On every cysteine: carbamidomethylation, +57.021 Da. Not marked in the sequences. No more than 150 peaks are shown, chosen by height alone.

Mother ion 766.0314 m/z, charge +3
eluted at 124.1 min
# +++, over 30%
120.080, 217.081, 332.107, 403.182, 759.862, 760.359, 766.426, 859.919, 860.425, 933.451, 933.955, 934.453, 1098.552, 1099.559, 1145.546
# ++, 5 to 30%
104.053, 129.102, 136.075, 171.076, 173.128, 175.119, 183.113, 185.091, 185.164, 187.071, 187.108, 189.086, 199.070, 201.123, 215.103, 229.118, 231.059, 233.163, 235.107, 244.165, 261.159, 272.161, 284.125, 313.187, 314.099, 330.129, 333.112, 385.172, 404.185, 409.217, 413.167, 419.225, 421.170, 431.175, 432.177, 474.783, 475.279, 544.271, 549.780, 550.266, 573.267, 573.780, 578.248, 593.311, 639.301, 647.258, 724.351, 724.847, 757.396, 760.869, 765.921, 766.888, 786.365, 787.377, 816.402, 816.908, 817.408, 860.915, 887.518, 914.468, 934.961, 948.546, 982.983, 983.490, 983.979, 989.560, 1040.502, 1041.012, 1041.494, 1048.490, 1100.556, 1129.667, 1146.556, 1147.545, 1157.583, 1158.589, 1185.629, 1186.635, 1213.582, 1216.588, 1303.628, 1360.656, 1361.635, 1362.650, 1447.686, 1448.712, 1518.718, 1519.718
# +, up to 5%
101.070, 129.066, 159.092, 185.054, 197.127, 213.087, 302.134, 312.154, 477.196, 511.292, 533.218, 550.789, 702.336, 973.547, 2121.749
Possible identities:
* TDDVFSIASFDPSKFTESFR, very strong
Mods: none | Chemical formula: C104H150N24O35 | Calculated monoisotopic mass: 2295.0695 Da | Bond coverage: 15 of 19 | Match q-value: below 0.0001 | Precursor neutral mass: 2295.072 Da | Order taken from the database: T1-D2, P12-S13, T16-E17, S18-F19
Fragment annotation: 175.119 y1, 409.217 y3, 639.301 y5, 786.365 y6, 914.468 y7, 1098.552 y9, 549.780 y9^2+, 1213.582 y10, 1360.656 y11, 1447.686 y12, 724.351 y12^2+, 1518.718 y13, 759.862 y13^2+, 816.402 y14^2+, 859.919 y15^2+, 933.451 y16^2+, 982.983 y17^2+, 1040.502 y18^2+, 217.081 b2, 332.107 b3, 431.175 b4, 578.248 b5, 199.070 b2-H2O, 314.099 b3-H2O, 413.167 b4-H2O, 647.258 b6-H2O, 189.086 a2, 403.182 a4, 173.128 internal-SI-CO, 183.113 internal-SI-H2O, 185.091 internal-PS, 187.108 internal-DV-CO, 201.123 internal-SI, 213.087 internal-DP, 215.103 internal-DV, 231.059 internal-DD, 235.107 internal-FS, 272.161 internal-SIA, 313.187 internal-PSK, 330.129 internal-DDV, 419.225 internal-FSIA, 421.170 internal-ASFD, 477.196 internal-DDVF, 120.080 imm F, 333.112 b3 13C, 404.185 a4 13C, 432.177 b4 13C, 724.847 y12^2+ 13C, 760.359 y13^2+ 13C, 816.908 y14^2+ 13C, 817.408 y14^2+ 13C2, 860.425 y15^2+ 13C, 933.955 y16^2+ 13C, 934.453 y16^2+ 13C2, 934.961 y16^2+ 13C3, 983.490 y17^2+ 13C, 1041.012 y18^2+ 13C, 1099.559 y9 13C, 1100.556 y9 13C2, 1519.718 y13 13C

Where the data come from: Proteins were cut into peptides with trypsin. Fragmentation by HCD; spectra measured on Orbitrap Exploris 480.